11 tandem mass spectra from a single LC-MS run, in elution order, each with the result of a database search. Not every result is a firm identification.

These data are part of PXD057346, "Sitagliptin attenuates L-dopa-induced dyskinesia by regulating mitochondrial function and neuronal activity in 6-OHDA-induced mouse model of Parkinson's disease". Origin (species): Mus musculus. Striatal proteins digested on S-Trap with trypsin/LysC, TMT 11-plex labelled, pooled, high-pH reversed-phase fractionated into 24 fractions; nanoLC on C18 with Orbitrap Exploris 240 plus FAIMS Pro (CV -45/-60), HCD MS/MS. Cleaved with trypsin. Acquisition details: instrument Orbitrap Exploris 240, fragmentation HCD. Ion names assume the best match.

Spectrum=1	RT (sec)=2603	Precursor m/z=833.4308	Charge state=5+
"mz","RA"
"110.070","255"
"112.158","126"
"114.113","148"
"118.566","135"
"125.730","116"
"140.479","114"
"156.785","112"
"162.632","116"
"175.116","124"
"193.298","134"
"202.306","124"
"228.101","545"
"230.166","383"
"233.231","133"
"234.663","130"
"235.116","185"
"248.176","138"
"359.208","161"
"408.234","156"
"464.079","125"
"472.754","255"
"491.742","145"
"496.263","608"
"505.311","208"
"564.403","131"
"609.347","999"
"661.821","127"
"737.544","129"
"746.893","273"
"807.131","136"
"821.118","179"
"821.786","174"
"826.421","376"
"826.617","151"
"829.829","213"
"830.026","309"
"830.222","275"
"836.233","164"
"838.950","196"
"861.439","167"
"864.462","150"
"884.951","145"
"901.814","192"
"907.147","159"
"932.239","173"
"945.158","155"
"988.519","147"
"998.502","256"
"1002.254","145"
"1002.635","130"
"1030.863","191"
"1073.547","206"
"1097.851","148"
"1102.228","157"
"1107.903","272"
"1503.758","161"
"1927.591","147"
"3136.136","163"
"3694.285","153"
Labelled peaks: 505.311 is y2 +EK[TMT6plex] | 746.893 is y9++ | 838.950 is y11++ +AI | 988.519 is y14++ +GLE | 821.118 is y17+++ +GK[TMT6plex]A | 945.158 is y20+++ +DQE | 359.208 is b1 +[TMT6plex]-E | 496.263 is b2 +H | 609.347 is b3 +I | 472.754 is b6++ +PHT | 1073.547 is b7 +E | 829.829 is parent-NH3^5 | 110.070 is immonium H | 230.166 is tag ion | 830.026 is parent-NH3^5 isotope | 830.222 is parent-NH3^5 2nd isotope
Peptide: [TMT6plex]-EHIPHTEQQDQEGK[TMT6plex]AGLEAIGNQK[TMT6plex]DTDEK[TMT6plex] selected as M+1
Probability: 0.85
Other contenders: none of these (0.15)
Elemental formula: C166[13C]16H293N45[15N]4O61 | Backbone bonds with an ion: 11 of 28 | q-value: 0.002 | Taxon: Mus musculus | Residues whose order the peaks leave open: P4-T6, D10-E12, G13-A15, G16-E18, A19-I20, G21-D27, E28-K29

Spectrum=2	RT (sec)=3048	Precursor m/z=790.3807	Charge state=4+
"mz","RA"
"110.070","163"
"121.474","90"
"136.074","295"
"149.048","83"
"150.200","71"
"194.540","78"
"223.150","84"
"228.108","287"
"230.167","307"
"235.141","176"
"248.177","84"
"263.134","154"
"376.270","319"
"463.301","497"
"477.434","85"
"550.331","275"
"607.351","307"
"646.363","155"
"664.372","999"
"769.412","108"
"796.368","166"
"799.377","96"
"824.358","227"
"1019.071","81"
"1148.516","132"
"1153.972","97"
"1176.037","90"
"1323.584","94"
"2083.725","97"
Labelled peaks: 376.270 is y1 +K[TMT6plex] | 463.301 is y2 +S | 550.331 is y3 +S | 607.351 is y4 +G | 664.372 is y5 +G | 263.134 is b2 +VY | 824.358 is b6 | 223.150 is y2-H2O++ | 646.363 is y5-H2O | 235.141 is a2 | 796.368 is a6 | 110.070 is immonium H | 136.074 is immonium Y | 230.167 is tag ion
Peptide: VYYFNHITNASQWERPSGGSTVGGSSK[TMT6plex]
Probability: 0.90
Elemental formula: C137[13C]4H209N38[15N]O44 | Backbone bonds with an ion: 7 of 26 | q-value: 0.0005 | Taxon: Mus musculus | Residues whose order the peaks leave open: V1-Y2, Y3-H6, I7-V22

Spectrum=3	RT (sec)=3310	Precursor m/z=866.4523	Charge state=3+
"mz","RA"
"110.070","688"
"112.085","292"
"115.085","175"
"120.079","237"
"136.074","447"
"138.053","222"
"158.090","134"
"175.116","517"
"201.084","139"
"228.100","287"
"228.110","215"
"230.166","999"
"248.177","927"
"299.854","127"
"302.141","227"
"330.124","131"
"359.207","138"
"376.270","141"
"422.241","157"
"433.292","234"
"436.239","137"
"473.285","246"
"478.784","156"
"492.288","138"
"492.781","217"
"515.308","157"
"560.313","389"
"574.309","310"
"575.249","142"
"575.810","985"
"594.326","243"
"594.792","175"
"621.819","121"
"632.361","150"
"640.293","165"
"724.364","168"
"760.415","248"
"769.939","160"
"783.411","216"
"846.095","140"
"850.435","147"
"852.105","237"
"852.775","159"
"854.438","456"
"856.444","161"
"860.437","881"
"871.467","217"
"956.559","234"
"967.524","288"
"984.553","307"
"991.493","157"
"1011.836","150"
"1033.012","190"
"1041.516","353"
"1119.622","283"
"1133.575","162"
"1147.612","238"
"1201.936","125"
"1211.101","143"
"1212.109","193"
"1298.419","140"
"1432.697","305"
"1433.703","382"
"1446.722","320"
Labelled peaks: 175.116 is y1 +R | 632.361 is y6 | 760.415 is y7 +Q | 575.810 is y10++ +SFR | 1041.516 is y19++ | 359.207 is b1 +[TMT6plex]-E | 515.308 is b2 +R | 871.467 is b6 | 436.239 is b6++ | 984.553 is b7 +I | 492.781 is b7++ | 1147.612 is b8 +Y | 574.309 is b8++ | 1446.722 is b11 +PSD | 158.090 is y1-NH3 | 302.141 is y3-NH3 | 1432.697 is y13-NH3 | 854.438 is y15-H2O++ | 1033.012 is y19-NH3++ | 783.411 is b5-NH3 | 967.524 is b7-NH3 | 956.559 is a7 | 1119.622 is a8 | 860.437 is parent-NH3+++ | 112.085 is immonium R-NH3 | 120.079 is immonium F | 136.074 is immonium Y | 230.166 is tag ion | 1433.703 is y13-NH3 isotope
Peptide: [TMT6plex]-ERPTSAIYPSDSFRQSLLGSR selected as M+1
Probability: 0.90
Elemental formula: C110[13C]4H183N32[15N]O36 | Backbone bonds with an ion: 9 of 20 | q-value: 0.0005 | Taxon: Mus musculus | Residues whose order the peaks leave open: P3-A6, P9-D11, S12-R14, S16-S20

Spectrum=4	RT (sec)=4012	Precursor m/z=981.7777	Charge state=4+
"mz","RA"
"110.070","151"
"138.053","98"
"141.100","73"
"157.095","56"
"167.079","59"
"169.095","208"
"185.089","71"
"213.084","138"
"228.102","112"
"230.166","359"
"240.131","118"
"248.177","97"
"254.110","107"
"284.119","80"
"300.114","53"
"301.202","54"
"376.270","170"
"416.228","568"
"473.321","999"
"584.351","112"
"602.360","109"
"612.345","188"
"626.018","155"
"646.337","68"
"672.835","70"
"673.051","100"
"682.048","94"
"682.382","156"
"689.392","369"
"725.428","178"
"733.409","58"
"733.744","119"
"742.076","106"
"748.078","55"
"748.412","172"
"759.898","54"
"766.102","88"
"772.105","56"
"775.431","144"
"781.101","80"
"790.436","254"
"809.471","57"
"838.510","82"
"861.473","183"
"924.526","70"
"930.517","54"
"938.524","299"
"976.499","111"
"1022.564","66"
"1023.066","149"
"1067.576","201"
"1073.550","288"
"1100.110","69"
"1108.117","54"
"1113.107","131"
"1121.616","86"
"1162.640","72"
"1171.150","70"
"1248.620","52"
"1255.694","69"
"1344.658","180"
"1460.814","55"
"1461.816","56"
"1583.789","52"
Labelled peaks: 376.270 is y1 +K[TMT6plex] | 473.321 is y2 +P | 602.360 is y3 +E | 689.392 is y4 +S | 790.436 is y5 +T | 861.473 is y6 +A | 976.499 is y7 +D | 1073.550 is y8 +P | 1344.658 is y11 +PSS | 672.835 is y11++ | 1583.789 is y14 +PAA | 301.202 is b1 +[TMT6plex]-A | 416.228 is b2 +D | 612.345 is b4 +PV | 725.428 is b5 +L | 838.510 is b6 +L | 1067.576 is b8 +NN[Deamidated] | 646.337 is b10++ +HS | 759.898 is b12++ +NL | 938.524 is b13++ +K[TMT6plex] | 626.018 is b13+++ | 1022.564 is b15++ +PA | 682.048 is b15+++ | 1121.616 is b17++ +PT | 748.078 is b17+++ | 1171.150 is b18++ +V | 781.101 is b18+++ | 584.351 is y3-H2O | 1113.107 is b17-NH3++ | 1162.640 is b18-NH3++ | 141.100 is internal-PA-CO | 157.095 is internal-PS-CO | 167.079 is internal-PS-H2O | 169.095 is internal-PA | 185.089 is internal-PS | 213.084 is internal-DP | 240.131 is internal-PAA | 284.119 is internal-PDA | 300.114 is internal-SPD | 110.070 is immonium H | 230.166 is tag ion | 682.382 is b15+++ isotope | 1023.066 is b15++ isotope
Peptide: [TMT6plex]-ADPVLLNN[Deamidated]HSNLK[TMT6plex]PAPTVPAAPSSPDATSEPK[TMT6plex]
Probability: 0.55
Other contenders: [TMT6plex]-ADPVLLN[Deamidated]NHSNLK[TMT6plex]PAPTVPAAPSSPDATSEPK[TMT6plex] (0.45)
Taxon: Mus musculus

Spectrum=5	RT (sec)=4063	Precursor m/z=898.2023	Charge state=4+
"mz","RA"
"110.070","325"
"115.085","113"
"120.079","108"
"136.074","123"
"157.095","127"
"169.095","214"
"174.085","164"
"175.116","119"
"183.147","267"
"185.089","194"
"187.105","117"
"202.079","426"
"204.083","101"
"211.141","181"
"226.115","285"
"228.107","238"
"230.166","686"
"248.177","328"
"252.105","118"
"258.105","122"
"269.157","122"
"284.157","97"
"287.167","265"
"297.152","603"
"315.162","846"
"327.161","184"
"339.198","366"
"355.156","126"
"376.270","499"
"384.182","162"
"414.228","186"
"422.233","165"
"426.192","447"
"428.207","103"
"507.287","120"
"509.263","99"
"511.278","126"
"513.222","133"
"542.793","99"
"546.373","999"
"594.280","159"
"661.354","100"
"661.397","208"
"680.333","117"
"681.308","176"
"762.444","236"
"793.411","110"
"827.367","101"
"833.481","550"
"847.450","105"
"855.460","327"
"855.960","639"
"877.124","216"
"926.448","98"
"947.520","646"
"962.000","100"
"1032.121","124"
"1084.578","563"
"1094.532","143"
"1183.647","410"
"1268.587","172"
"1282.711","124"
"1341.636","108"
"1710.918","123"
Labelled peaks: 376.270 is y1 +K[TMT6plex] | 546.373 is y3 +GI | 661.397 is y4 +D | 762.444 is y5 +T | 833.481 is y6 +A | 947.520 is y7 +N | 1084.578 is y8 +H | 542.793 is y8++ | 1183.647 is y9 +V | 1282.711 is y10 +V | 855.460 is y14++ | 202.079 is b2 +NS | 315.162 is b3 +L | 414.228 is b4 +V | 926.448 is b9 | 1094.532 is b11 +PA | 297.152 is b3-H2O | 174.085 is a2 | 287.167 is a3 | 157.095 is internal-SP-CO | 169.095 is internal-PA | 183.147 is internal-PL-CO | 185.089 is internal-SP | 187.105 is internal-VS | 211.141 is internal-PL | 226.115 is internal-PQ | 252.105 is internal-HN | 258.105 is internal-QE | 284.157 is internal-VSP | 327.161 is internal-PQT | 339.198 is internal-PLQ | 355.156 is internal-QEP | 384.182 is internal-SPAQ | 426.192 is internal-PAQE | 428.207 is internal-PQTT | 507.287 is internal-PAPLQ | 511.278 is internal-PLQTA | 594.280 is internal-PAQEPA | 110.070 is immonium H | 230.166 is tag ion | 855.960 is y14++ isotope
Peptide: NSLVSPAQEPAPLQTAM[Oxidation]EPQTTVVHNATDGIK[TMT6plex]
Probability: 0.85
Other contenders: none of these (0.15)
Elemental formula: C151[13C]4H254N41[15N]O53S | Backbone bonds with an ion: 15 of 31 | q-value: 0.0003 | Taxon: Mus musculus | Residues whose order the peaks leave open: N1-S2, S5-E9, P10-A11, P12-E18, P19-T22, G30-I31

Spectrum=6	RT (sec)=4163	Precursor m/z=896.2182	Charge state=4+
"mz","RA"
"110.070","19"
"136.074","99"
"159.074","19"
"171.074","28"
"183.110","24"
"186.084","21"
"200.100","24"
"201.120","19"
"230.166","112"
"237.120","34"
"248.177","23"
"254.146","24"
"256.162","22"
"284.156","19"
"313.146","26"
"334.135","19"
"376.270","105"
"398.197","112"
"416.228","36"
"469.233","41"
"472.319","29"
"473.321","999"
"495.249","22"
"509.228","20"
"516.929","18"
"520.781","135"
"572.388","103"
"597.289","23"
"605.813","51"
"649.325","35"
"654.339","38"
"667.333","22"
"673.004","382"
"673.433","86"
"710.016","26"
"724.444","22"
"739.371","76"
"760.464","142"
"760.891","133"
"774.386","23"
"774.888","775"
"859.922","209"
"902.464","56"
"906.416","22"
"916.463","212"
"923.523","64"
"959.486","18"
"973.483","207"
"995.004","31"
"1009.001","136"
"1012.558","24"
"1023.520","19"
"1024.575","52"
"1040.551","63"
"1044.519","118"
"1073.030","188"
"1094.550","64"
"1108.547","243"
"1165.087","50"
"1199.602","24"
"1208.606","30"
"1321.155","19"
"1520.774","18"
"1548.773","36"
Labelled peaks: 376.270 is y1 +K[TMT6plex] | 473.321 is y2 +P | 572.388 is y3 +V | 673.433 is y4 +T | 760.464 is y5 +S | 923.523 is y6 +Y | 1024.575 is y7 +T | 416.228 is b2 +[TMT6plex]-GE | 1040.551 is b8 | 520.781 is b8++ | 605.813 is b10++ +P[Oxidation]G | 654.339 is b11++ +P | 739.371 is b13++ +P[Oxidation]G | 1548.773 is b14 +A | 774.888 is b14++ | 859.922 is b16++ +P[Oxidation]G | 916.463 is b17++ +L | 973.483 is b18++ +N | 1009.001 is b19++ +A | 1044.519 is b20++ +A | 1073.030 is b21++ +G | 1108.547 is b22++ +A | 1165.087 is b23++ +I | 1208.606 is b24++ +S | 1023.520 is b8-NH3 | 1199.602 is b24-H2O++ | 1321.155 is b27-H2O++ | 1012.558 is a8 | 1520.774 is a14 | 159.074 is internal-SA | 171.074 is internal-P[Oxidation]G | 183.110 is internal-IS-H2O | 186.084 is internal-QG | 200.100 is internal-AAG | 201.120 is internal-IS | 284.156 is internal-GLP[Oxidation] | 398.197 is internal-P[Oxidation]GLN | 469.233 is internal-P[Oxidation]GLNA | 509.228 is internal-P[Oxidation]GPP[Oxidation]GA | 136.074 is immonium Y | 230.166 is tag ion
Peptide: [TMT6plex]-GEP[Oxidation]GRQGLP[Oxidation]GPP[Oxidation]GAP[Oxidation]GLNAAGAISAATYSTVPK[TMT6plex]
Probability: 0.65
Other contenders: none of these (0.35)

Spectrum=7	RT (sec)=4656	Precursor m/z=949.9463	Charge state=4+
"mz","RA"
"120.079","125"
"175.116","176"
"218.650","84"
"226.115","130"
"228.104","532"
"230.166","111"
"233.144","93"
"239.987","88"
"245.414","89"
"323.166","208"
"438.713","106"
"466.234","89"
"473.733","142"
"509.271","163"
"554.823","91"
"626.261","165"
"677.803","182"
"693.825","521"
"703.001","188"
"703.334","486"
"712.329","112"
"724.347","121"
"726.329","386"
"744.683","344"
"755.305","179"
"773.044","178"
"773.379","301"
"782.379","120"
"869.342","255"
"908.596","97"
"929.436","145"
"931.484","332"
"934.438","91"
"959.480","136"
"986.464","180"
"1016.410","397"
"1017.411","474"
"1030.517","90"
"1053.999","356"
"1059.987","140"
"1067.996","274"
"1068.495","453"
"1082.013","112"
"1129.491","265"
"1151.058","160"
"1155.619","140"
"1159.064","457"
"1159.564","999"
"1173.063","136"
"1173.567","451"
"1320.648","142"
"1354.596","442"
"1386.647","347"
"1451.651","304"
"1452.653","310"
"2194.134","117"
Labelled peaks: 175.116 is y1 +R | 466.234 is y3 +QY | 626.261 is y4 +C[Carbamidomethyl] | 755.305 is y5 +E | 869.342 is y6 +N | 1016.410 is y7 +F | 1129.491 is y8 +I | 1354.596 is y10 +PQ | 677.803 is y10++ | 1451.651 is y11 +P | 726.329 is y11++ | 473.733 is b5++ | 1386.647 is b9 | 693.825 is b9++ | 986.464 is b15++ | 1067.996 is b16++ +Y | 712.329 is b16+++ | 744.683 is b17+++ +P | 1173.063 is b18++ +L | 782.379 is b18+++ | 929.436 is b5-NH3 | 323.166 is internal-PPQ | 120.079 is immonium F | 230.166 is tag ion | 1017.411 is y7 isotope | 1068.495 is b16++ isotope | 1173.567 is b18++ isotope | 1452.653 is y11 isotope
Peptide: [TMT6plex]-WMRENVPEDSRPSTGYPLPPQIFNEC[Carbamidomethyl]QYR selected as M+1
Probability: 0.99
Elemental formula: C165[13C]4H252N45[15N]O50S2 | Backbone bonds with an ion: 14 of 28 | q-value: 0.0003 | Taxon: Mus musculus | Residues whose order the peaks leave open: W1-N5, V6-D9, S10-G15, P20-Q21, Q27-Y28

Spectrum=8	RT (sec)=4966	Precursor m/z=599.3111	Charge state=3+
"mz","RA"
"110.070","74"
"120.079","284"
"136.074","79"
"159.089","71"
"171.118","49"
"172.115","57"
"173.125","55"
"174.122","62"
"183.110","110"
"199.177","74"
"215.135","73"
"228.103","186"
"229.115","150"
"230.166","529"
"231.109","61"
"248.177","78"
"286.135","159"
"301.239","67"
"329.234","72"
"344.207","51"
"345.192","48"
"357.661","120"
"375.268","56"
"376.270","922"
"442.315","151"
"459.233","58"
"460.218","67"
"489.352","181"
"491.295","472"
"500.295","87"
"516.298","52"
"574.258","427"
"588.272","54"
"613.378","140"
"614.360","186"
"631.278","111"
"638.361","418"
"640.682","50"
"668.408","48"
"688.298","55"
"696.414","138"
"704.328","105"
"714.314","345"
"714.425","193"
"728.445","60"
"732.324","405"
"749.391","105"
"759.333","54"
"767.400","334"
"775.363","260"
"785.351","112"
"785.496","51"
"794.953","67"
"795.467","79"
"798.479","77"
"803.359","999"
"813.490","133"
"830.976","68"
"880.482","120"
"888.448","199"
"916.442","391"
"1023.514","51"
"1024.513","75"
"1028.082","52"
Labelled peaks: 376.270 is y1 +K[TMT6plex] | 491.295 is y2 +D | 638.361 is y3 +F | 767.400 is y4 +E | 880.482 is y5 +L | 345.192 is b1 +[TMT6plex]-D | 459.233 is b2 +N | 574.258 is b3 +N[Deamidated] | 631.278 is b4 +G | 732.324 is b5 +T | 803.359 is b6 +A | 916.442 is b7 +L | 749.391 is y4-H2O | 714.314 is b5-H2O | 785.351 is b6-H2O | 704.328 is a5 | 775.363 is a6 | 888.448 is a7 | 120.079 is immonium F | 230.166 is tag ion
Peptide: [TMT6plex]-DNN[Deamidated]GTALLEFDK[TMT6plex]
Probability: 0.90
Other contenders: [TMT6plex]-DN[Deamidated]NGTALLEFDK[TMT6plex] (0.10)
Elemental formula: C73[13C]8H128N16[15N]2O27 | Backbone bonds with an ion: 11 of 11 | Taxon: Mus musculus | Residues whose order the peaks leave open: none

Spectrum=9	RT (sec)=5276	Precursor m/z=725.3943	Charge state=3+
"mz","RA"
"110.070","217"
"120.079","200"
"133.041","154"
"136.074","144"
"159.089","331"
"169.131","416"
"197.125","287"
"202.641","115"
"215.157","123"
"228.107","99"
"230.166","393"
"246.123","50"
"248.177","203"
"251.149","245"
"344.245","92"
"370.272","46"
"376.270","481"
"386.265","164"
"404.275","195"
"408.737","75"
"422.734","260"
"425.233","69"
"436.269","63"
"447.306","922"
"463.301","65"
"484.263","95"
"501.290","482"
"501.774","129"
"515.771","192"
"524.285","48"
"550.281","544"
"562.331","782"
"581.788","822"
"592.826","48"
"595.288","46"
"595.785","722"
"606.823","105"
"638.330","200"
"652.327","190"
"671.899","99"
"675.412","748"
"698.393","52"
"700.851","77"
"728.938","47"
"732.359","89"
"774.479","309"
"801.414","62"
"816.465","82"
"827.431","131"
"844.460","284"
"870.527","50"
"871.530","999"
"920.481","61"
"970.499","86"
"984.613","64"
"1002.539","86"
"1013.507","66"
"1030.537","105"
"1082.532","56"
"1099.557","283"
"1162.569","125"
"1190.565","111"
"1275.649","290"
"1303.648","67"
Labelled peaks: 376.270 is y1 +K[TMT6plex] | 447.306 is y2 +A | 562.331 is y3 +D | 675.412 is y4 +I | 774.479 is y5 +V | 871.530 is y6 +P | 436.269 is y6++ | 984.613 is y7 +L | 386.265 is b1 +[TMT6plex]-R | 501.290 is b2 +N[Deamidated] | 251.149 is b2++ | 844.460 is b5 +TLE | 422.734 is b5++ | 1030.537 is b6 +W | 515.771 is b6++ | 1190.565 is b7 +C[Carbamidomethyl] | 595.785 is b7++ | 1303.648 is b8 +L | 652.327 is b8++ | 700.851 is b9++ +P | 484.263 is b2-NH3 | 698.393 is b4-NH3 | 827.431 is b5-NH3 | 1013.507 is b6-NH3 | 816.465 is a5 | 1002.539 is a6 | 1162.569 is a7 | 1275.649 is a8 | 169.131 is internal-PV-CO | 197.125 is internal-PV | 425.233 is internal-PVID | 133.041 is immonium C(cam) | 159.089 is immonium W | 230.166 is tag ion
Peptide: [TMT6plex]-RN[Deamidated]TLEWC[Carbamidomethyl]LPVIDAK[TMT6plex]
Probability: 0.99
Elemental formula: C92[13C]8H162N22[15N]2O27S | Backbone bonds with an ion: 11 of 13 | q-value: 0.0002 | Taxon: Mus musculus | Residues whose order the peaks leave open: T3-E5

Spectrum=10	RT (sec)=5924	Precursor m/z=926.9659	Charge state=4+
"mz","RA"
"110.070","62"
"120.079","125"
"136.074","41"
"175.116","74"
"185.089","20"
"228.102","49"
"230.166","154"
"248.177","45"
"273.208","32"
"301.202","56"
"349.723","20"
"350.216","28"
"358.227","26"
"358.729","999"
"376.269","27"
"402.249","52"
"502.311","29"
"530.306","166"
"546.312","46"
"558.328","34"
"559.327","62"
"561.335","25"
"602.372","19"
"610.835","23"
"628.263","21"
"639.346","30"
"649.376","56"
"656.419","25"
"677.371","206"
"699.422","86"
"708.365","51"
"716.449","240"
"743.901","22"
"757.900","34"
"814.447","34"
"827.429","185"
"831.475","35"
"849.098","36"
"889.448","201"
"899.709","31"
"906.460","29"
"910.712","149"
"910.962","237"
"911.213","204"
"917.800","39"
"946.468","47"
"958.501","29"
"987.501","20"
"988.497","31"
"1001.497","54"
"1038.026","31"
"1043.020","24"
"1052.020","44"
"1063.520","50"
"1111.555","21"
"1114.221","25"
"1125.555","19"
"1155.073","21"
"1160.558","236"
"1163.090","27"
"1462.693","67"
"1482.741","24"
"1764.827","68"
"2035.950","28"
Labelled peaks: 175.116 is y1 +R | 716.449 is y4 +PSK[TMT6plex] | 358.729 is y4++ | 831.475 is y5 +D | 546.312 is y7++ +FL | 610.835 is y8++ +E | 2035.950 is y15 | 301.202 is b1 +[TMT6plex]-A | 402.249 is b2 +T | 530.306 is b3 +Q | 677.371 is b4 +F | 889.448 is b6 +PD | 946.468 is b7 +G | 1160.558 is b9 +VD | 708.365 is b11++ +VR | 757.900 is b12++ +V | 1001.497 is b17++ | 1052.020 is b18++ +T | 1125.555 is b19++ +F | 602.372 is y3-NH3 | 699.422 is y4-NH3 | 349.723 is y4-H2O++ | 350.216 is y4-NH3++ | 814.447 is y5-NH3 | 1043.020 is b18-H2O++ | 273.208 is a1 | 502.311 is a3 | 649.376 is a4 | 910.712 is parent-CH4SO++++ | 185.089 is internal-PS | 120.079 is immonium F | 230.166 is tag ion | 910.962 is parent-CH4SO++++ isotope | 911.213 is parent-CH4SO++++ 2nd isotope
Peptide: [TMT6plex]-ATQFPDGVDVRVPGFGETFSM[Oxidation]EFLDPSK[TMT6plex]R selected as M+1
Probability: 0.99
Elemental formula: C161[13C]8H257N39[15N]2O50S | Backbone bonds with an ion: 18 of 28 | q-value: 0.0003 | Taxon: Mus musculus | Residues whose order the peaks leave open: P5-D6, V8-D9, V10-R11, P13-G14, F15-E17, S20-M21, F23-L24, P26-K28

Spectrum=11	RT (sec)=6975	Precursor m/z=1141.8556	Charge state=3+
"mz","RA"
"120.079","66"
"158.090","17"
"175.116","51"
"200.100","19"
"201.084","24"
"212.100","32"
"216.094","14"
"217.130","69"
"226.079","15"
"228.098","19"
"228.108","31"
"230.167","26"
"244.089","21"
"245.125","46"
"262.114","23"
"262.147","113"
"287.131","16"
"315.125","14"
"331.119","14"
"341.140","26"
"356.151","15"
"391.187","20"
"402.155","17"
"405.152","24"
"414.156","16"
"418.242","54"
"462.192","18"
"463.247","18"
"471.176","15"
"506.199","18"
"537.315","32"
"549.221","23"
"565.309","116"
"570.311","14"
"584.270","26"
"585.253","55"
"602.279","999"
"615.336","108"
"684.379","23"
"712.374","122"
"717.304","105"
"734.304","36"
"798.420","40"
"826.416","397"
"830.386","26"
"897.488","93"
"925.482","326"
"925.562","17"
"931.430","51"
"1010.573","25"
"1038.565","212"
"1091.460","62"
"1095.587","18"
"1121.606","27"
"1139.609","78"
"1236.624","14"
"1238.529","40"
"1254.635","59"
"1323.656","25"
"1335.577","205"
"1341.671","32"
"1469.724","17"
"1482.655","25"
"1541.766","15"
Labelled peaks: 175.116 is y1 +R | 262.147 is y2 +S | 391.187 is y3 +E | 602.279 is y5 +PN | 717.304 is y6 +D | 830.386 is y7 +I | 931.430 is y8 +T | 1091.460 is y9 +C[Carbamidomethyl] | 1238.529 is y10 +F | 1335.577 is y11 +P | 1482.655 is y12 +F | 418.242 is b2 +[TMT6plex]-ST | 565.309 is b3 +F | 712.374 is b4 +F | 826.416 is b5 +N | 925.482 is b6 +V | 1038.565 is b7 +L | 1139.609 is b8 +T | 1254.635 is b9 +N[Deamidated] | 1341.671 is b10 +S | 1469.724 is b11 +Q | 158.090 is y1-NH3 | 584.270 is y5-H2O | 585.253 is y5-NH3 | 1121.606 is b8-H2O | 1236.624 is b9-H2O | 1323.656 is b10-H2O | 537.315 is a3 | 684.379 is a4 | 798.420 is a5 | 897.488 is a6 | 1010.573 is a7 | 200.100 is internal-QA | 201.084 is internal-AE | 212.100 is internal-PN | 216.094 is internal-SQ | 217.130 is internal-FP-CO | 226.079 is internal-EN-H2O | 244.089 is internal-EN | 245.125 is internal-FP | 262.114 is internal-FN | 287.131 is internal-SQA | 315.125 is internal-AEN | 331.119 is internal-N[Deamidated]SQ | 341.140 is internal-PNE | 402.155 is internal-N[Deamidated]SQA | 405.152 is internal-PFC[Carbamidomethyl] | 462.192 is internal-AENF | 506.199 is internal-PFC[Carbamidomethyl]T | 734.304 is internal-PFC[Carbamidomethyl]TID | 120.079 is immonium F | 230.167 is tag ion
Peptide: [TMT6plex]-STFFNVLTN[Deamidated]SQASAENFPFC[Carbamidomethyl]TIDPNESR
Probability: 0.99
Elemental formula: C147[13C]4H224N37[15N]O51S | Backbone bonds with an ion: 21 of 27 | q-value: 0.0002 | Taxon: Mus musculus | Residues whose order the peaks leave open: S1-T2, A12-N16, P24-N25